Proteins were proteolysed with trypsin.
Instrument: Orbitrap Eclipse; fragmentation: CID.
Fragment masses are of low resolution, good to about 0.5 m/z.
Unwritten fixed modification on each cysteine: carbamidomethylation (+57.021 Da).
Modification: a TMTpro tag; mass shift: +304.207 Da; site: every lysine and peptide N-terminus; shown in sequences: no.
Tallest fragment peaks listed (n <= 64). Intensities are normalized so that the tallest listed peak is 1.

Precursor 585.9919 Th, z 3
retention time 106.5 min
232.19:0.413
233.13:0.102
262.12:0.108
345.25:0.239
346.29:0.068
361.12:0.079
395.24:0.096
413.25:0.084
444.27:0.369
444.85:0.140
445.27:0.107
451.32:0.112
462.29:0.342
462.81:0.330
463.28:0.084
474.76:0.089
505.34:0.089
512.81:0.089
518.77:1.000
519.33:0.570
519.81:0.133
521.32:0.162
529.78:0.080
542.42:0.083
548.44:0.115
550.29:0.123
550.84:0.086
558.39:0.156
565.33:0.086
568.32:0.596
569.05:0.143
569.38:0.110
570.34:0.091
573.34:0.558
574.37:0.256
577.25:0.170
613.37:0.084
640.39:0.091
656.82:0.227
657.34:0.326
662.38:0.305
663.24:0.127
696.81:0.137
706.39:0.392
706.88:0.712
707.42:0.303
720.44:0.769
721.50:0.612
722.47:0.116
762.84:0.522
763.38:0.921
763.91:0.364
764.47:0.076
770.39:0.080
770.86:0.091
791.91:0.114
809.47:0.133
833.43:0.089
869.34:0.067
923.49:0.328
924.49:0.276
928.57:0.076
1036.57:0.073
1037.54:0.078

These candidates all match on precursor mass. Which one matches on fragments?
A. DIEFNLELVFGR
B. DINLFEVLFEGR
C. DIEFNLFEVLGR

Chosen: C (DIEFNLFEVLGR).

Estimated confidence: 0.99
Annotated peaks:
y2	232.19
y3	345.25
y6 2+	361.12
y4	444.27
y8 2+	474.76
a2	505.34
b6 2+	518.77
y5	573.34
y5 isotope	574.37
b8 2+	657.34
b3	662.38
b3 isotope	663.24
b9 2+	706.39
y6	720.44
b10 2+	763.38
b11 2+	791.91
b4	809.47
y7	833.43
b5	923.49
b6	1036.57